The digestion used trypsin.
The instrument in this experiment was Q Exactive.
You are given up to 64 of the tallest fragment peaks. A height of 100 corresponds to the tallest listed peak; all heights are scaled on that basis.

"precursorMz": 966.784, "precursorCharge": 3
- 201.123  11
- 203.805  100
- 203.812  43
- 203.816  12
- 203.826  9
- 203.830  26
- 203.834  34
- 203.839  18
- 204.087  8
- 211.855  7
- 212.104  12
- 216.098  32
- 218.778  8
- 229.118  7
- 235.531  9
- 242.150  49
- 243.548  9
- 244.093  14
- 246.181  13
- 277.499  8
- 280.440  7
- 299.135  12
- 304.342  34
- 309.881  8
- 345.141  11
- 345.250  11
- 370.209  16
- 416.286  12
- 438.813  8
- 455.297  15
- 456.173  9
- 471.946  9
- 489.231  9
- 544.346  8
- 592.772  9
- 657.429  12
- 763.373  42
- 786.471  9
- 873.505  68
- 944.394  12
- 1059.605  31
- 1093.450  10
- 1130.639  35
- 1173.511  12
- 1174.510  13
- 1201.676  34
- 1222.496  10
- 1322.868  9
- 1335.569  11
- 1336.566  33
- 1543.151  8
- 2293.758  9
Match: SQTATEGGETMETDQMAASVSELQAVVK
Probability: 99%
Modified residues: none
Formula: C117H196N32O49S2
Matched intensity: 36%
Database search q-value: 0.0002
Neutral mass: 2897.330 Da
Assigned peaks: [(246.181, "y2"), (345.250, "y3"), (416.286, "y4"), (544.346, "y5"), (657.429, "y6"), (786.471, "y7"), (873.505, "y8"), (1059.605, "y10"), (1130.639, "y11"), (1201.676, "y12"), (216.098, "b2"), (489.231, "b5"), (1093.450, "b11"), (1222.496, "b12"), (299.135, "b3-H2O"), (944.394, "b10-H2O"), (244.093, "internal EGG"), (345.141, "internal TDQ")]